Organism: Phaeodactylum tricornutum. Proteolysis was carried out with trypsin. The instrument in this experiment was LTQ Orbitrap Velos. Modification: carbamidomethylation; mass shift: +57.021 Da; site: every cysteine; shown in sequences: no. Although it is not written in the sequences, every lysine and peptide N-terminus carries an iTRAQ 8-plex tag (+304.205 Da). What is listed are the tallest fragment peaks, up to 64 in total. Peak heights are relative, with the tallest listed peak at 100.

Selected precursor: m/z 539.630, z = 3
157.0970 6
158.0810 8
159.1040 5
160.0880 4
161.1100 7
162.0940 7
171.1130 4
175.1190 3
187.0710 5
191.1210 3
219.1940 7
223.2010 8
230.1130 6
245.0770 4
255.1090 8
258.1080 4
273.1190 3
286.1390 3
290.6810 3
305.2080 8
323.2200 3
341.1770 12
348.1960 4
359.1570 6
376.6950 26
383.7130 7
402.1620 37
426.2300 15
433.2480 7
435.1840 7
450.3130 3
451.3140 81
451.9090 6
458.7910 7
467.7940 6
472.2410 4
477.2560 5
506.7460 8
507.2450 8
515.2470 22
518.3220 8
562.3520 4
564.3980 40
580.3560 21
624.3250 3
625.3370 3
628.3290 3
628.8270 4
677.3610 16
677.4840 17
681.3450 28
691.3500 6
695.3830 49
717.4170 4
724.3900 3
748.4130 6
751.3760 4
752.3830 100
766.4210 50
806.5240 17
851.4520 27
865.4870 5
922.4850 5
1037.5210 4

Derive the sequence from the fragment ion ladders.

Precursor record: m/z 539.630 | charge 3+ | neutral mass 1615.868 Da.

Start at 19.018 (water plus a proton) and follow the y series from the C-terminus:
y1 451.3140: +432.2962 = K(+304.21)
y2 580.3560: +129.0420 = E
y3 695.3830: +115.0270 = a mass that would fit D
y4 766.4210: +71.0380 = A
y5 865.4870: +99.0660 = V
From the last y ion to the whole peptide (MH+): 751.39 = an unassigned stretch

b series | from N-terminus | start H+ (1.007):
b2 477.2560: +476.2487 = a gap that fits D + G, after taking off the terminal +304.21 (order open)
b3 624.3250: +147.0690 = F
b4 681.3450: +57.0200 = G
b5 752.3830: +71.0380 = A
b6 851.4520: +99.0690 = V
b7 922.4850: +71.0330 = A
b8 1037.5210: +115.0360 = a mass that would fit D
Going from the last b ion to the whole peptide (MH+ minus water): 561.34 = a gap that fits E + K(+304.21) (order open)

Partial sequence: [476.2487]FGAVA[115.0360]EK.

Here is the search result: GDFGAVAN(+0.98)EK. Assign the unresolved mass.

476.2487 = (+304.21)-GD (calculated 476.254)
115.0360 = N(+0.98) (calculated 115.027)
Its calculated mass is 1615.867 Da, and the precursor gives 1615.868.

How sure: 99%
Explained peaks: AV internal (171.11); AN(+0.98) internal (187.07); N(+0.98)E internal (245.08); VAN(+0.98) internal (286.14); y_2++ (290.68); intact tag (305.21); y_3++ (348.20); y_4++ (383.71); y_5++ (433.25); y_1 (451.31); b_2 (477.26); y_2-H2O (562.35); y_2 (580.36); b_3 (624.33); y_9++ (628.33); y_9++ isotope (628.83); b_4 (681.35); y_3 (695.38); a_5 (724.39); y_4-H2O (748.41); b_5 (752.38); y_4 (766.42); b_6 (851.45); y_5 (865.49); b_7 (922.49); b_8 (1037.52)